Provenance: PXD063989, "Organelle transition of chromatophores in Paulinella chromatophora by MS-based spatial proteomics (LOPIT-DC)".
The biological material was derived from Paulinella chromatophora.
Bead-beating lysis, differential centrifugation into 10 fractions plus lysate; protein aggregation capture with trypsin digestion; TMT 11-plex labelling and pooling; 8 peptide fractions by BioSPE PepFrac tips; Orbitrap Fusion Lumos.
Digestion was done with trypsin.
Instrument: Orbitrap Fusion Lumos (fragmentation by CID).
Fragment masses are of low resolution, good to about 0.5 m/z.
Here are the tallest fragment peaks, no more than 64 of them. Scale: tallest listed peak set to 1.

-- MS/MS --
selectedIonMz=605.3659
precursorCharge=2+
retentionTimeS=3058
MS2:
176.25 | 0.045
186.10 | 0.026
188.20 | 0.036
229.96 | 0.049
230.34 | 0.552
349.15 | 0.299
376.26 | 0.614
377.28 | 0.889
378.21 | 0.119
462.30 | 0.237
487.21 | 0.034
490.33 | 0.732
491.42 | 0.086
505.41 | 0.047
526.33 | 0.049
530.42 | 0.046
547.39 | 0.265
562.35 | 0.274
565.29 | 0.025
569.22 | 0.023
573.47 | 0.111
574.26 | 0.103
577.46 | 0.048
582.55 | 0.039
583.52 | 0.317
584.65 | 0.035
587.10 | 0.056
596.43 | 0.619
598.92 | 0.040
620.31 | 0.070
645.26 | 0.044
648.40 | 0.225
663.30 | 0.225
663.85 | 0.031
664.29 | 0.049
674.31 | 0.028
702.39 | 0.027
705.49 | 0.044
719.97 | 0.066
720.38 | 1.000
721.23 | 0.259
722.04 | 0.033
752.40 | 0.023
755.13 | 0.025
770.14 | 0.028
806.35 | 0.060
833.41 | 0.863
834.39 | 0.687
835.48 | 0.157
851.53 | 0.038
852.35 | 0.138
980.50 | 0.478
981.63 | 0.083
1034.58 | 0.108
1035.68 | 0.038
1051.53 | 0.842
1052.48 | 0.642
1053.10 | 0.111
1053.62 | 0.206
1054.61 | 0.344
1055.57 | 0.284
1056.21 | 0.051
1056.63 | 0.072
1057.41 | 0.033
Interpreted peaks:
y1: 376.26
y2: 505.41
y3: 562.35
y4: 663.30
y5: 720.38
y6: 833.41
b1: 377.28
b2: 490.33
b3: 547.39
b4: 648.40
b5: 705.49
y2-H2O: 487.21
y5-H2O: 702.39
a1: 349.15
a2: 462.30
precursor-H2O^2: 596.43
b1+i: 378.21
b2+i: 491.42
y5+i: 721.23
Best candidate: [TMT6plex]-FIGTGEK[TMT6plex] (confidence 0.99)
Modifications: a TMT 6/10/11-plex tag on the N-terminus and a TMT 6/10/11-plex tag on K7; Chemical formula: C50[13C]8H94N10[15N]2O15; Backbone bonds with an ion: 6 of 6; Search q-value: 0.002; From protein: signal-recognition-particle GTPase (ffh, B1X3Q8); Stretches of unproven order: none